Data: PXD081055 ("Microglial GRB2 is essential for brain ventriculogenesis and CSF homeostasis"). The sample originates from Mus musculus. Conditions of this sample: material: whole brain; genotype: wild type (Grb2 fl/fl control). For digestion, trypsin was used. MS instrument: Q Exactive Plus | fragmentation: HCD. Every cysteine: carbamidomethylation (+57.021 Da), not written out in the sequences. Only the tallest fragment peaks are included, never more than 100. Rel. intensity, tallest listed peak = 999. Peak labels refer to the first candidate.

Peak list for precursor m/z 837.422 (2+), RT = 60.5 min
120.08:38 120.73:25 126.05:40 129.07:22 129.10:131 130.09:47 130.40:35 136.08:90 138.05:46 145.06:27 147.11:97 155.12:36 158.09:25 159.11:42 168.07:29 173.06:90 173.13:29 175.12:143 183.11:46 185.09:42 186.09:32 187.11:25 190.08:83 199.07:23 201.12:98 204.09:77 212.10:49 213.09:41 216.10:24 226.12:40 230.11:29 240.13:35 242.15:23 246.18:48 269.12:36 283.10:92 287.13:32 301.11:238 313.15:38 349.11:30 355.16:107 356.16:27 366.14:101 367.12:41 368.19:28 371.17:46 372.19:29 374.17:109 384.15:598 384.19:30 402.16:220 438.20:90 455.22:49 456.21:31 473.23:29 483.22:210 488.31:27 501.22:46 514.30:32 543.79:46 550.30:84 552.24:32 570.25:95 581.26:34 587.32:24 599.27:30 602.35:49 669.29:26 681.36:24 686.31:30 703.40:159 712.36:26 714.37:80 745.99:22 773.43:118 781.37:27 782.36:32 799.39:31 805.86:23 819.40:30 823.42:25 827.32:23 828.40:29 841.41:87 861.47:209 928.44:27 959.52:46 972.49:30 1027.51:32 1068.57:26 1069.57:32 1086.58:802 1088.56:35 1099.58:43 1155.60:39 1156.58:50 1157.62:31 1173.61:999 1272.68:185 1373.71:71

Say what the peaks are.
  147.11 y1
  246.18 y2
  488.31 y4
  602.35 y5
  703.40 y6
  861.47 y8
  1086.58 y10
  543.79 y10^2
  1173.61 y11
  1272.68 y12
  1373.71 y13
  173.06 b2
  301.11 b3
  402.16 b4
  501.22 b5
  129.10 y1-18
  130.09 y1-17
  1068.57 y10-18
  1155.60 y11-18
  1156.58 y11-17
  283.10 b3-18
  384.15 b4-18
  483.22 b5-18
  570.25 b6-18
  145.06 a2
  473.23 a5
  158.09 int. GQ-28
  159.11 int. VS-28
  173.13 int. TV-28
  183.11 int. TV-18
  185.09 int. SP
  186.09 int. GQ
  187.11 int. VS
  201.12 int. TV
  212.10 int. QT-18
  216.10 int. QS
  226.12 int. PQ
  230.11 int. QT
  269.12 int. GQT-18
  287.13 int. GQT
  313.15 int. SPQ
  1069.57 y10-18 iso1

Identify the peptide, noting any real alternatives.
DGQTVSPQSATNLEVK
Certainty: confident